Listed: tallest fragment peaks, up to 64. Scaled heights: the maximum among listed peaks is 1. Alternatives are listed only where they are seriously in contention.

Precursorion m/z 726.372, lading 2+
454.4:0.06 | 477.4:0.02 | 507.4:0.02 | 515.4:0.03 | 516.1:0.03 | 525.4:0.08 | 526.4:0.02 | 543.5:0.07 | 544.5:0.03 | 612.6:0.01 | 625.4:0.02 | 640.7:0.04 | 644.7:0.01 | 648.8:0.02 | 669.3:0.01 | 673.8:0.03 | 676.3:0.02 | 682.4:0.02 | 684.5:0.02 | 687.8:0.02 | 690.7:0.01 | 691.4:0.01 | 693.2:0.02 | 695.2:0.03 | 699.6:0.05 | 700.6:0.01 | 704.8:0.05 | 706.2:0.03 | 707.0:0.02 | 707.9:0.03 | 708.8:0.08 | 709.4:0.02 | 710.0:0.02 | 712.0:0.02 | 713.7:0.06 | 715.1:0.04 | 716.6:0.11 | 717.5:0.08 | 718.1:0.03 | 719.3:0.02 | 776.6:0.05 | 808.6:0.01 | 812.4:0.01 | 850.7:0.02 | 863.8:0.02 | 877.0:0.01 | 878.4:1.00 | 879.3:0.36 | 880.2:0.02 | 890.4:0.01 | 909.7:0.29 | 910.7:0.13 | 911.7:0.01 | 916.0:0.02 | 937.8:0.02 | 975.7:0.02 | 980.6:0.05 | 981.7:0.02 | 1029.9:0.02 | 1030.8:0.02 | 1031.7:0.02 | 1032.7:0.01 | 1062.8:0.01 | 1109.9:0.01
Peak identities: 909.7 -> y9, 980.6 -> y10 +A, 543.5 -> b6, 454.4 -> b5-H2O, 525.4 -> b6-H2O, 526.4 -> b6-H2O isotope, 544.5 -> b6 isotope, 910.7 -> y9 isotope, 981.7 -> y10 isotope
Matches:
#1 ATVAEAPPAEPAAEK, 99%
Share of listed intensity explained: 21%; Backbone bonds with an ion: 2 of 14; Observed mass: 1450.729 Da; Specificity: one end was not made by the enzyme

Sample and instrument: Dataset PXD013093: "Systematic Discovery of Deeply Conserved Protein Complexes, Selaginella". Sample origin: Selaginella moellendorffii. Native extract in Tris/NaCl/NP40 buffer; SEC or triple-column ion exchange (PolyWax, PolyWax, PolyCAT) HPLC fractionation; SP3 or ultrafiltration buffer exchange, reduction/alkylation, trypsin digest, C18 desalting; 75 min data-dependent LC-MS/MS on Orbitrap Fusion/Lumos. Experimental condition: run type: fraction series; material: green tissue; extract: native protein extract, size exclusion chromatography; fraction: SEC fraction 26. Protease for the digest: trypsin. The peptides were measured on Orbitrap Fusion Lumos. MS2 resolution: low (0.5 m/z tolerance).